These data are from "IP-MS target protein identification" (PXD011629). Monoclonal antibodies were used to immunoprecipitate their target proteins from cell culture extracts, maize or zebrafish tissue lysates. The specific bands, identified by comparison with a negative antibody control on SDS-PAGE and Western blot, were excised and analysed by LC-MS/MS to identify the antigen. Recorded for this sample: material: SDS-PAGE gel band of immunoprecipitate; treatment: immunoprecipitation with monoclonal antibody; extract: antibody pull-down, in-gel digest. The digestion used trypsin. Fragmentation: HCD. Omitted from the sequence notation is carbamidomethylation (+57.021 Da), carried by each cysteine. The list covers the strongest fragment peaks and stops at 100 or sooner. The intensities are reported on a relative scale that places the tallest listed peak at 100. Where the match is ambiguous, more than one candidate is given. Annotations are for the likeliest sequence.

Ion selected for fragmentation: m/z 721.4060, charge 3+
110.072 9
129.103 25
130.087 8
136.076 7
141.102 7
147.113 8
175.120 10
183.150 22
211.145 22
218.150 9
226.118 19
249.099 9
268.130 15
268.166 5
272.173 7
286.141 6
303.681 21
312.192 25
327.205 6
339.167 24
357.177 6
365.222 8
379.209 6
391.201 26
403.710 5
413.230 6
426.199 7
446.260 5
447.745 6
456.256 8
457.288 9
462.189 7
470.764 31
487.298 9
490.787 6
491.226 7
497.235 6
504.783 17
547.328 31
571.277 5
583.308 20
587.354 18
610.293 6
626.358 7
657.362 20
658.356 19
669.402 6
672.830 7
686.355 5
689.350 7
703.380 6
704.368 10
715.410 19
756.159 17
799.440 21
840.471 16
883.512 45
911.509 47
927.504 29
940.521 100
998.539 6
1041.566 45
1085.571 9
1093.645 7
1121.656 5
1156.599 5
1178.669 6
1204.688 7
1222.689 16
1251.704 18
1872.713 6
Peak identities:
- 147.113: y1
- 218.150: y2
- 587.354: y6
- 715.410: y7
- 940.521: y9
- 470.764: y9²⁺
- 1041.566: y10
- 1251.704: y12
- 626.358: y12²⁺
- 840.471: b7
- 911.509: b8
- 456.256: b8²⁺
- 504.783: b9²⁺
- 1222.689: b11
- 129.103: y1-H2O
- 130.087: y1-NH3
- 447.745: b8-NH3²⁺
- 1204.688: b11-H2O
- 883.512: a8
- 312.192: internal-PIT
- 610.293: internal-PQQGQA
Candidate: RLKEQGQAPITPQQGQALAK
Estimated confidence: 0.90
Modified residues: none | Chemical formula: C93H160N30O29 | Calculated monoisotopic mass: 2161.1967 Da | Share of listed intensity explained: 47% | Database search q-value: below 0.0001 | Species: Homo sapiens | Observed mass: 2161.196 Da | Residues the ladder does not order: R1-Q7, P12-Q13, G15-L18